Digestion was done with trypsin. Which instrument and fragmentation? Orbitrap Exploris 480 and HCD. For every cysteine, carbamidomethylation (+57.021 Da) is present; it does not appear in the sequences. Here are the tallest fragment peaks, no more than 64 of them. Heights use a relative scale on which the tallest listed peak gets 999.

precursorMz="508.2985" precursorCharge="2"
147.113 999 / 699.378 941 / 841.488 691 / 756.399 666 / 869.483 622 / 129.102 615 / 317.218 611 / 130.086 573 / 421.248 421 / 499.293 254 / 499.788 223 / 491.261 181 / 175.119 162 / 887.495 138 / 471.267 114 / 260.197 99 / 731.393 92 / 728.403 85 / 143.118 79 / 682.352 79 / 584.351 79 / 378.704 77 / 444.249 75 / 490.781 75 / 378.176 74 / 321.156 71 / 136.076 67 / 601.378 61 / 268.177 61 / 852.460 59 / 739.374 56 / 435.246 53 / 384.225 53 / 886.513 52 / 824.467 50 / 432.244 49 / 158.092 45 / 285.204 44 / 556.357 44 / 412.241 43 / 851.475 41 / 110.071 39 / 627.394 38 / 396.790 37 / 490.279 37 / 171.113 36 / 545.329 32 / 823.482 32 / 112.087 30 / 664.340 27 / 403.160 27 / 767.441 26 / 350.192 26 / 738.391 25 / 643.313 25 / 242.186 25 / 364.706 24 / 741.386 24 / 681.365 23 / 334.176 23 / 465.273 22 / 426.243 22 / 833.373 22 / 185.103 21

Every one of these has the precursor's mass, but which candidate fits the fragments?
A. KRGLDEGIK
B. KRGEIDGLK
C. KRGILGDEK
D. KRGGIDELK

Final answer: B, KRGEIDGLK. Ion matches (b and y): 13 for A, 17 for B, 7 for C and 10 for D.

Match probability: 0.99
Ions assigned: 147.113 y1, 699.378 b6, 841.488 a8, 756.399 b7, 869.483 b8, 129.102 y1-H2O, 317.218 y3, 130.086 y1-NH3, 499.293 precursor-H2O^2+, 499.788 precursor-NH3^2+, 887.495 y8, 471.267 b4, 260.197 y2, 731.393 y7, 728.403 a7, 143.118 internal-GL-CO, 682.352 b6-NH3, 584.351 b5, 378.704 b7^2+, 444.249 y8^2+, 268.177 b2-NH3, 852.460 b8-NH3, 739.374 b7-NH3, 435.246 b8^2+, 432.244 y4, 285.204 b2, 556.357 a5, 851.475 b8-H2O, 171.113 internal-GL, 545.329 y5, 112.087 immonium R-NH3, 350.192 b6^2+, 738.391 b7-H2O, 242.186 y2-H2O, 681.365 b6-H2O, 426.243 b8-H2O^2+